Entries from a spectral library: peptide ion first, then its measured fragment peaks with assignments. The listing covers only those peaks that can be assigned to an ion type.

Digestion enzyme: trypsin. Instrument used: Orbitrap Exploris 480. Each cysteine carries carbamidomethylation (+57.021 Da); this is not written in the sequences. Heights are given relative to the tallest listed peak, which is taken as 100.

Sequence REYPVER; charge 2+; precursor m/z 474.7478
158.092 1 y1-NH3
175.119 8 y1
269.125 2 b2-NH3
286.152 1 b2
449.214 4 b3
500.282 3 y4
617.339 3 a5
645.334 4 b5
663.345 5 y5
746.382 5 a6
757.351 2 b6-NH3
774.377 8 b6
792.387 6 y6
948.488 100 parent
Chance of being right: 99%